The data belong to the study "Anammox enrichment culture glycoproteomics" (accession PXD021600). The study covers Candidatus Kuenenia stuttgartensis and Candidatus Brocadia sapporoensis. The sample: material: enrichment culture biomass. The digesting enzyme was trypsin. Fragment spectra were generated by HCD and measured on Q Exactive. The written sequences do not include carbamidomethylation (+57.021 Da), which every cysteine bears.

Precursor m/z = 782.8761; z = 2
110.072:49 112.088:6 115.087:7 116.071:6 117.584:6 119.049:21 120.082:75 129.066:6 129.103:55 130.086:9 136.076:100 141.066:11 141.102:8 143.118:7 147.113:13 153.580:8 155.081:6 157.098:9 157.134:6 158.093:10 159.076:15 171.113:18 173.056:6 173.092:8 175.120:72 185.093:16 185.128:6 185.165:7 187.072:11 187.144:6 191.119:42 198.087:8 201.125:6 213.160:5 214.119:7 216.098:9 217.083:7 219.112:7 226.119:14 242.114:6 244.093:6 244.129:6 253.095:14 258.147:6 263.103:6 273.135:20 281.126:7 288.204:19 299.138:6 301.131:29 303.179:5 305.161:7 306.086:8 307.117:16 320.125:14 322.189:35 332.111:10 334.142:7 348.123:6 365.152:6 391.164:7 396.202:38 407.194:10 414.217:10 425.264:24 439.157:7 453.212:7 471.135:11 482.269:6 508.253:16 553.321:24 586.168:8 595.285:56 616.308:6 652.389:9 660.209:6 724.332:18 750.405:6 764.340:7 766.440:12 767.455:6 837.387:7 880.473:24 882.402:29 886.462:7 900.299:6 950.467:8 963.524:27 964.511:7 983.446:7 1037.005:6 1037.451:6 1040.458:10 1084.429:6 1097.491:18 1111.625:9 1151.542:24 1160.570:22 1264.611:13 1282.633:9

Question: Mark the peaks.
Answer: 110.07 = imm H | 112.09 = imm R-NH3 | 120.08 = imm F | 158.09 = y1-NH3 | 175.12 = y1 | 191.12 = a2 | 219.11 = b2 | 288.20 = y2 | 320.13 = int(FDG) | 334.14 = b3 | 391.16 = b4 | 425.26 = y3 | 553.32 = y4 | 616.31 = y10^2+ | 652.39 = y5 | 766.44 = y6 | 880.47 = y7 | 1282.63 = y11-CH4SO

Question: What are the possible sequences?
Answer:
- AFDGFM(ox)NNVQHLR [very high]

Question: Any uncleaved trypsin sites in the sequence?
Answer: The peptide contains none.

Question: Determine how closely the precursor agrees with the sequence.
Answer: The theoretical value, m/z 782.8699, yields a relative error of +7.9 ppm.

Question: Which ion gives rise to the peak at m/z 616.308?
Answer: The ion y10^2+ accounts for m/z 616.308: the last 10 residues (GFMNNVQHLR), charge 2+.

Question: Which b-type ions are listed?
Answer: b2, b3 and b4.